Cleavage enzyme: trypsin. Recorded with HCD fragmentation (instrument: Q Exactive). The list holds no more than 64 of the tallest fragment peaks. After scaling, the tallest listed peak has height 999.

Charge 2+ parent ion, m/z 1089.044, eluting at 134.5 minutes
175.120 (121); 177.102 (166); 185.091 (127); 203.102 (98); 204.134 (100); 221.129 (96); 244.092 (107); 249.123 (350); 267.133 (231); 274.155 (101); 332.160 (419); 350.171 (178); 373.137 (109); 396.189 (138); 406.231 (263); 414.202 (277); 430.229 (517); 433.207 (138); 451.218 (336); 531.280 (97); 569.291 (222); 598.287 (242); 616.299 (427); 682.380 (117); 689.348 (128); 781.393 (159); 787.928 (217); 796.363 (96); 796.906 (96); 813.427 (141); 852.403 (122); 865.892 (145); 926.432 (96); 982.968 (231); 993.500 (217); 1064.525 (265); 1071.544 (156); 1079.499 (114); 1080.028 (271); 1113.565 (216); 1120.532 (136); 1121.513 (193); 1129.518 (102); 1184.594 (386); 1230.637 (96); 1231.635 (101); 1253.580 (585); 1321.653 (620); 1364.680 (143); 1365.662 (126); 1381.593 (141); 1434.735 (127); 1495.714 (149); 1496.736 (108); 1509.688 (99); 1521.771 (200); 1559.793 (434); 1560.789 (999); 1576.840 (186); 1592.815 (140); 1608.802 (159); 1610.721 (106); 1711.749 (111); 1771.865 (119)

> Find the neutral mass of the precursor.
Neutral mass: 2176.073 Da; formula: (m/z − 1.00728) × 2.

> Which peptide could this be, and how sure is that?
IVNEEASLHASNVMLYSTAK (secure)

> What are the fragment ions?
406.23 [y4]; 569.29 [y5]; 682.38 [y6]; 813.43 [y7]; 1113.57 [y10]; 1184.59 [y11]; 1321.65 [y12]; 1434.74 [y13]; 1521.77 [y14]; 1592.82 [y15]; 796.91 [y15++]; 982.97 [y18++]; 993.50 [b9]; 1064.53 [b10]; 1364.68 [b13]; 1495.71 [b14]; 1608.80 [b15]; 1771.87 [b16]; 1080.03 [prec-H2O++]; 373.14 [internal NEE]

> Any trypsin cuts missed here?
None present.